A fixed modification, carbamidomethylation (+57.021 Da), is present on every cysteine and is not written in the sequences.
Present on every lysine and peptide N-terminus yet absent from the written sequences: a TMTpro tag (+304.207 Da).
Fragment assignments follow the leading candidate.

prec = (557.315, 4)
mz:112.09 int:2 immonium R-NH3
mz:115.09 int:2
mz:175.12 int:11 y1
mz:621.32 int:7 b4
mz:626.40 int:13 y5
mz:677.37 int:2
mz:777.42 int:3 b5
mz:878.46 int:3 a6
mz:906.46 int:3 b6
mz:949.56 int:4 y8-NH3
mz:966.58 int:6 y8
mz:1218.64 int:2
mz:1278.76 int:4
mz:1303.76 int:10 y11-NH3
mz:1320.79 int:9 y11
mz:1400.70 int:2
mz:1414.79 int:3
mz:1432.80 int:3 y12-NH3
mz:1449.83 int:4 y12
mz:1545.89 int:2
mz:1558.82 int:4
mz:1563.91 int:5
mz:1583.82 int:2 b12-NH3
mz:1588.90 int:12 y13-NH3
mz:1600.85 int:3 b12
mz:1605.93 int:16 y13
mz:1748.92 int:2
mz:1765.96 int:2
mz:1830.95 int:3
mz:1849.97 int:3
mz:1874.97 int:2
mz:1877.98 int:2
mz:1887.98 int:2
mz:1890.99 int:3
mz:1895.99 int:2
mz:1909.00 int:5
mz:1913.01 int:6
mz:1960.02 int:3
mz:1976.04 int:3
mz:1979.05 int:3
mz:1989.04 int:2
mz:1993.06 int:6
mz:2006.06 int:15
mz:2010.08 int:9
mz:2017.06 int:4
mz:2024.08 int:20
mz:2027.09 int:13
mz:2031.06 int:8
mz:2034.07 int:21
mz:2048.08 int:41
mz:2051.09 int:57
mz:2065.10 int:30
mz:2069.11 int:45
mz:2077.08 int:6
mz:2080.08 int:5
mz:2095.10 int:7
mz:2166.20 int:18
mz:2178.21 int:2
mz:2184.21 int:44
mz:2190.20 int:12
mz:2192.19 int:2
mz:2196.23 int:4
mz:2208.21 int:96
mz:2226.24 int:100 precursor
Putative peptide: GGSDREPTRPSRPILQR (prob. 0.90)
Backbone bonds with an ion: 6 of 16; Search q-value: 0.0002; Protein match: ubiquitinyl hydrolase 1 (Otud7b, A0A0G2K5N0); Species: Rattus norvegicus; Observed mass: 2225.231 Da

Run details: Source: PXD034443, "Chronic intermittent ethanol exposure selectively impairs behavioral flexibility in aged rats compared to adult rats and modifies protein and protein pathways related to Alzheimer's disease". The sample was prepared from Rattus norvegicus. Sample conditions: material: hippocampus; time: aged (70 weeks old at start); tmt mix: ethanol gavage and water gavage rats; fraction: 22. Protease used: trypsin. Run on Q Exactive HF.